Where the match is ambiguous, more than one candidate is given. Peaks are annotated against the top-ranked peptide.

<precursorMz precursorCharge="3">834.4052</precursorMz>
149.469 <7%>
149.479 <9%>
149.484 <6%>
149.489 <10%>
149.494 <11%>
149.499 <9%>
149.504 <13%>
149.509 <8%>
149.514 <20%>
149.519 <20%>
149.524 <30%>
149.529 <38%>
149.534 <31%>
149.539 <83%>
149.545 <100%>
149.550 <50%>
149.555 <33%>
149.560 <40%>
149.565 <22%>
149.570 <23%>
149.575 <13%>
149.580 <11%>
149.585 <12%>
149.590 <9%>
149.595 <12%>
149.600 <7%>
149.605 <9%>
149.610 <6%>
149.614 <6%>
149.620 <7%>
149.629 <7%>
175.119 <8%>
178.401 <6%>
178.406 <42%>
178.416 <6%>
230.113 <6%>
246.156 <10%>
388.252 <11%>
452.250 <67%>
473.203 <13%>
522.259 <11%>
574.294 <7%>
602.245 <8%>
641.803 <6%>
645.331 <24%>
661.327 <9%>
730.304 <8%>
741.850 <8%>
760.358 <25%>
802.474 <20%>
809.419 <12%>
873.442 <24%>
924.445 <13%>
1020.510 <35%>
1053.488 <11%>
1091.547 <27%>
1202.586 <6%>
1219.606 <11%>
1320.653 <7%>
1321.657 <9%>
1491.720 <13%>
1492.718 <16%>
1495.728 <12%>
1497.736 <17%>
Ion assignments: 175.119 (y1 +R), 246.156 (y2 +A), 574.294 (y5 +AQE), 645.331 (y6 +A), 760.358 (y7 +D), 873.442 (y8 +I), 1020.510 (y9 +F), 1091.547 (y10 +A), 1219.606 (y11 +Q), 1320.653 (y12 +T), 452.250 (b1 +[TMTpro]-M[Oxidation]), 809.419 (b4 +PPY), 924.445 (b5 +D), 1053.488 (b6 +E), 1202.586 (y11-NH3), 473.203 (int(PPYD)), 602.245 (int(PPYDE)), 730.304 (int(PPYDEQ)), 1321.657 (y12 M+1)
Putative IDs:
* [TMTpro]-M[Oxidation]PPYDEQTQAFIDAAQEAR | 99%
Elemental formula: C102[13C]7H166N26[15N]2O37S; Calculated mass: 2500.1865 Da; Bonds covered: 14 of 18; From protein: Glucosidase 2 subunit beta (PRKCSH, P14314); Organism: Homo sapiens; Stretches of unproven order: P2-Y4, A15-E17

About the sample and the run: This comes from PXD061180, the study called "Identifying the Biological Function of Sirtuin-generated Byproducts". Taxonomy: Homo sapiens. Recorded for this sample: strain: HCT116; material: cell lysate; extract: soluble fraction after 48-58 °C heat gradient; multiplexed treatments: water control, O-acetyl-ADP-ribose, ADP-ribose, nicotinamide, NAD, AMP (1 mM each). Proteolysis was carried out with trypsin. Tandem mass spectra were obtained on Orbitrap Fusion Lumos by means of HCD fragmentation.